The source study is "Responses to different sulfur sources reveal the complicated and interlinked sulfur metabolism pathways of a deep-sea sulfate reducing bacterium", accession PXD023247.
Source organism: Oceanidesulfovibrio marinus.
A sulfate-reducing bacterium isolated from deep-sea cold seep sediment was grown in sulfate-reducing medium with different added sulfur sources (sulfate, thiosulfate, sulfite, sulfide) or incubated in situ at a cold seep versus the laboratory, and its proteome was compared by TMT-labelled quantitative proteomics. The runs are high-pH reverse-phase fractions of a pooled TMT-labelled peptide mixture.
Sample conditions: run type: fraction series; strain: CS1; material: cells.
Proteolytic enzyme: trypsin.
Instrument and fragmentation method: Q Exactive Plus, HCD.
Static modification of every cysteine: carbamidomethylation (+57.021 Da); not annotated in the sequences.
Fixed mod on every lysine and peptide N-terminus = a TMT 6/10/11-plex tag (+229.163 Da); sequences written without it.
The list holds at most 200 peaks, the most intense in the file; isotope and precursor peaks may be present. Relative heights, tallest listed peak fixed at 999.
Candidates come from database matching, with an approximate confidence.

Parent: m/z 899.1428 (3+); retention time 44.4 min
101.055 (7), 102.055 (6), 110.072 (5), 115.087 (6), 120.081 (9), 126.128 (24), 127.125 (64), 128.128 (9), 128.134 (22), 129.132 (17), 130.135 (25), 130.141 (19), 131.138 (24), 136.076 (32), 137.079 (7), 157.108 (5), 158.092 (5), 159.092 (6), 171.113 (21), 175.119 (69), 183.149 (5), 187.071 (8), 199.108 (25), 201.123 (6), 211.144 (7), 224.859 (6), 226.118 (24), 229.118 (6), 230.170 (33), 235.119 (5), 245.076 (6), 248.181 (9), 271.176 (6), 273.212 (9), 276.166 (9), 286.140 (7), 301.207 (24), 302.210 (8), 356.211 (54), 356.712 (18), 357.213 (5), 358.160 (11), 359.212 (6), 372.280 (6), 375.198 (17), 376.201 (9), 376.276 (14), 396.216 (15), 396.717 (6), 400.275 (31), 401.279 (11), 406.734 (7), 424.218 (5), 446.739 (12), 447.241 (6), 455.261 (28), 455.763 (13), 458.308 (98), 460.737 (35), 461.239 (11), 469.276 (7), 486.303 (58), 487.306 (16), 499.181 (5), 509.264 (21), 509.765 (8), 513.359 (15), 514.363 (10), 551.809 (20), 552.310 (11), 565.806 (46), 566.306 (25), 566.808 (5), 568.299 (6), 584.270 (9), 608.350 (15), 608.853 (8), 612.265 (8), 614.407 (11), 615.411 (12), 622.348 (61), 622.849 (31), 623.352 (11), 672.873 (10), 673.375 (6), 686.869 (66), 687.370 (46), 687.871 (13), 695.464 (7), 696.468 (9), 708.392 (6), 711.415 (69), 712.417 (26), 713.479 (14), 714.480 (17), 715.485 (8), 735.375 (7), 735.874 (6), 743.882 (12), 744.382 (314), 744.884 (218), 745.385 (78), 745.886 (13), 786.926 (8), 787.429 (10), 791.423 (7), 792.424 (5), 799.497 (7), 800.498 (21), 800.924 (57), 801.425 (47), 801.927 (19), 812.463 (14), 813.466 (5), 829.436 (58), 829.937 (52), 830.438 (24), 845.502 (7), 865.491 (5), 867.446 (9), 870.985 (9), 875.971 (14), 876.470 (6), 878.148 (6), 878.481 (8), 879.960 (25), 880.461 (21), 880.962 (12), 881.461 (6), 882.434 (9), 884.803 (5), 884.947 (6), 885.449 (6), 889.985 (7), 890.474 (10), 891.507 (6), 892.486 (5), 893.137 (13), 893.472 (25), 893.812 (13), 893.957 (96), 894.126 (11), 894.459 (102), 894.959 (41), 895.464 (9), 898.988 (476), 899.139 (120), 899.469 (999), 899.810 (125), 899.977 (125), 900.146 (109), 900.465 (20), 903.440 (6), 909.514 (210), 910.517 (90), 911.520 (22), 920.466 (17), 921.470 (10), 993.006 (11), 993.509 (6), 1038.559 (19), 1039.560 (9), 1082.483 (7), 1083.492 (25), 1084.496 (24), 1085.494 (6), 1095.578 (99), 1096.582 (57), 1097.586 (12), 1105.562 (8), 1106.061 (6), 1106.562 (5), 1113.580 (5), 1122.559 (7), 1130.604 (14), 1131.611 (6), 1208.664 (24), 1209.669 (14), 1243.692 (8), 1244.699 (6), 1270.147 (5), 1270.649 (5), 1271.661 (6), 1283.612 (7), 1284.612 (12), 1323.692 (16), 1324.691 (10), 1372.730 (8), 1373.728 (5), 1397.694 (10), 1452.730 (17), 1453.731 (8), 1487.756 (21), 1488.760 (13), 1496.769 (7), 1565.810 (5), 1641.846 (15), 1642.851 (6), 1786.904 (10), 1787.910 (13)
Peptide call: ERFEEPLLEDIGEPTPQPLTR [0.99]
Chemical formula: C117[13C]4H192N29[15N]O39 | Error: -0.1 ppm | Bonds covered: 16 of 20 | Precursor neutral mass: 2694.407 Da
Ion assignments: 102.055 [E immonium], 120.081 [F immonium], 126.128 [reporter ion], 127.125 [reporter ion], 128.128 [reporter ion], 128.134 [reporter ion], 129.132 [reporter ion], 130.135 [reporter ion], 130.141 [reporter ion], 131.138 [reporter ion], 157.108 [y1-H2O], 158.092 [y1-NH3], 171.113 [internal IG], 175.119 [y1], 183.149 [internal PL-CO], 187.071 [internal GE], 199.108 [internal PT], 201.123 [internal DI-CO], 211.144 [internal PL], 226.118 [internal PQ], 229.118 [internal DI], 230.170 [intact tag], 245.076 [internal ED], 276.166 [y2], 286.140 [internal DIG], 356.211 [y6++], 356.712 [y6++ iso1], 357.213 [y6++ iso2], 358.160 [internal LED], 359.212 [b1], 396.216 [b4++], 396.717 [b4++ iso1], 406.734 [y7++], 424.218 [internal PTPQ], 455.261 [y8++], 455.763 [y8++ iso1], 460.737 [b5++], 461.239 [b5++ iso1], 469.276 [y4-NH3], 486.303 [y4], 487.306 [y4 iso1], 509.264 [b6++], 509.765 [b6++ iso1], 565.806 [b7++], 566.306 [b7++ iso1], 566.808 [b7++ iso2], 568.299 [internal PLLED], 622.348 [b8++], 622.849 [b8++ iso1], 623.352 [b8++ iso2], 686.869 [b9++], 687.370 [b9++ iso1], 687.871 [b9++ iso2], 711.415 [y6], 712.417 [y6 iso1], 735.375 [b10-H2O++], 735.874 [b10-H2O++ iso1], 744.382 [b10++], 744.884 [b10++ iso1], 745.385 [b10++ iso2], 745.886 [b10++ iso3], 791.423 [b4], 792.424 [b4 iso1], 800.924 [b11++], 801.425 [b11++ iso1], 801.927 [b11++ iso2], 812.463 [y7], 813.466 [y7 iso1], 829.436 [b12++], 829.937 [b12++ iso1], 830.438 [b12++ iso2], 879.960 [y16-NH3++], 880.461 [y16-NH3++ iso1], 880.962 [y16-NH3++ iso2], 881.461 [y16-NH3++ iso3], 884.947 [b13-H2O++], 885.449 [b13-H2O++ iso1], 891.507 [y8-H2O], 892.486 [y8-NH3], 893.137 [precursor-H2O+++], 893.472 [precursor-NH3+++], 893.812 [precursor-NH3+++ iso1], 893.957 [b13++], 894.459 [b13++ iso1], 894.959 [b13++ iso2], 895.464 [b13++ iso3], 899.139 [precursor+++], 903.440 [b5-NH3], 909.514 [y8], 910.517 [y8 iso1], 911.520 [y8 iso2], 920.466 [b5], 921.470 [b5 iso1], 993.006 [b15++], 993.509 [b15++ iso1], 1038.559 [y9], 1039.560 [y9 iso1], 1095.578 [y10], 1096.582 [y10 iso1], 1097.586 [y10 iso2], 1105.562 [b17++], 1106.061 [b17++ iso1], 1106.562 [b17++ iso2], 1113.580 [b7-NH3], 1130.604 [b7], 1131.611 [b7 iso1], 1208.664 [y11], 1209.669 [y11 iso1], 1243.692 [b8], 1244.699 [b8 iso1], 1323.692 [y12], 1324.691 [y12 iso1], 1372.730 [b9], 1373.728 [b9 iso1], 1452.730 [y13], 1453.731 [y13 iso1], 1487.756 [b10], 1488.760 [b10 iso1], 1565.810 [y14], 1786.904 [b13], 1787.910 [b13 iso1]